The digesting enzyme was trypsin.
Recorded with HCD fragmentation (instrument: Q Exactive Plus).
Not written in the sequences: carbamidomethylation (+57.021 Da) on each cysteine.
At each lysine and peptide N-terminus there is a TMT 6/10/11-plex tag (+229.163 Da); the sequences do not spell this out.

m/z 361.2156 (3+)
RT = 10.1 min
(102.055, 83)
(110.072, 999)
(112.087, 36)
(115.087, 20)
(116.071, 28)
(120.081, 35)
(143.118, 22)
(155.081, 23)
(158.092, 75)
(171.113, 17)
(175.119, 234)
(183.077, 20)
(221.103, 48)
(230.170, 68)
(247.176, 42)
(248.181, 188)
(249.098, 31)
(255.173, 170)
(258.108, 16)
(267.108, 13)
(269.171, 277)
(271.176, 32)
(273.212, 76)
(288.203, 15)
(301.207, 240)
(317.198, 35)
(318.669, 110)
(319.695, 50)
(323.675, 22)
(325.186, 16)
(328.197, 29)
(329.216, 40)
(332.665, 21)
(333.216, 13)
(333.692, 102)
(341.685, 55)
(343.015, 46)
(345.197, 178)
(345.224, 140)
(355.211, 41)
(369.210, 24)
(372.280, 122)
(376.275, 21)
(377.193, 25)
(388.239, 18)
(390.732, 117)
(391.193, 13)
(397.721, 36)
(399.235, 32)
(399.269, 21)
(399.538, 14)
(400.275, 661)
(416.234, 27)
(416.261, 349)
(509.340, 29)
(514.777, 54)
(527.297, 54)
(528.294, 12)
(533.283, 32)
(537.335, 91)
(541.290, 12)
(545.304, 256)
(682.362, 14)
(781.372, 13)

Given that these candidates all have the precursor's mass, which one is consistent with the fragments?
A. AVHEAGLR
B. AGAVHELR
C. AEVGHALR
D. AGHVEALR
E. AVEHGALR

Option: A; peptide: AVHEAGLR. How many b and y ions match? 14 for A, 4 for B, 4 for C, 4 for D and 9 for E.

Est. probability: 99%
Fragment ions:
110.072  imm. H
400.275  b2
416.261  y4
269.171  b3++
545.304  y5
301.207  b1
175.119  y1
345.224  y3
372.280  a2
333.692  b4++
537.335  b3
102.055  imm. E
273.212  a1
158.092  y1-NH3
230.170  cleaved tag
341.685  y6++
527.297  y5-H2O
355.211  prec-H2O+++
112.087  imm. R-NH3
397.721  b6++
271.176  y2-NH3
399.235  y4-NH3
249.098  int HE-H2O
509.340  a3
328.197  y3-NH3
369.210  b5++
143.118  int GL-CO
171.113  int GL
258.108  int EAG
288.203  y2
682.362  y6
267.108  int HE